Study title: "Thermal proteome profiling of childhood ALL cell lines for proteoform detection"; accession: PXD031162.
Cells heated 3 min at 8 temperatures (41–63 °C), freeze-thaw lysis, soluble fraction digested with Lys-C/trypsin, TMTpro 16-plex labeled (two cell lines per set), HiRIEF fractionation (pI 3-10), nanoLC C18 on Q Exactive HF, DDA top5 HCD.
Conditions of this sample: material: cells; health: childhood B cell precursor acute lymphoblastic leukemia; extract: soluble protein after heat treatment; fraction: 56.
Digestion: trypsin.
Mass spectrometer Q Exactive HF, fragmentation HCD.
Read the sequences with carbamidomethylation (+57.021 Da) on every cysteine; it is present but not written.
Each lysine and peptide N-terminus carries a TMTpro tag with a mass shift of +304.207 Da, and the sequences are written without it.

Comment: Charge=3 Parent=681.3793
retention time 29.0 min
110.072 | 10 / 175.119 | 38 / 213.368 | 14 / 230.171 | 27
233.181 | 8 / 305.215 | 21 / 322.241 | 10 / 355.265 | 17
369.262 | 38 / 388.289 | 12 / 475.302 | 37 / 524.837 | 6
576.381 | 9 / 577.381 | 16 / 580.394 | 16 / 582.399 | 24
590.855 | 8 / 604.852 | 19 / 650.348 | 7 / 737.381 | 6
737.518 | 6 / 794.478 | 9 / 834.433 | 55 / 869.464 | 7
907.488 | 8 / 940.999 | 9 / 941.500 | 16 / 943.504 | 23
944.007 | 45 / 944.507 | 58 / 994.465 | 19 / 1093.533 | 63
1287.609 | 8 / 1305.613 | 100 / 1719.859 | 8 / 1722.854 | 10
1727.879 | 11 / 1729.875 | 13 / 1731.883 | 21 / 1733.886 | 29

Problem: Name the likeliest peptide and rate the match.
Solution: KPDVCPSSTSSLR [almost certain]

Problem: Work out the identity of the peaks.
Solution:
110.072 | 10 [n/a] / 175.119 | 38 [y1] / 213.368 | 14 [n/a] / 230.171 | 27 [n/a]
233.181 | 8 [n/a] / 305.215 | 21 [intact tag] / 322.241 | 10 [n/a] / 355.265 | 17 [n/a]
369.262 | 38 [b1^2] / 388.289 | 12 [n/a] / 475.302 | 37 [b3^2] / 524.837 | 6 [b4^2]
576.381 | 9 [n/a] / 577.381 | 16 [n/a] / 580.394 | 16 [n/a] / 582.399 | 24 [n/a]
590.855 | 8 [n/a] / 604.852 | 19 [b5^2] / 650.348 | 7 [y6] / 737.381 | 6 [y7]
737.518 | 6 [b1] / 794.478 | 9 [n/a] / 834.433 | 55 [y8] / 869.464 | 7 [n/a]
907.488 | 8 [n/a] / 940.999 | 9 [n/a] / 941.500 | 16 [n/a] / 943.504 | 23 [n/a]
944.007 | 45 [n/a] / 944.507 | 58 [n/a] / 994.465 | 19 [y9] / 1093.533 | 63 [y10]
1287.609 | 8 [y12-18] / 1305.613 | 100 [y12] / 1719.859 | 8 [n/a] / 1722.854 | 10 [n/a]
1727.879 | 11 [n/a] / 1729.875 | 13 [n/a] / 1731.883 | 21 [n/a] / 1733.886 | 29 [n/a]

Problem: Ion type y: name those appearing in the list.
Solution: y1, y6, y7, y8, y9, y10 and y12.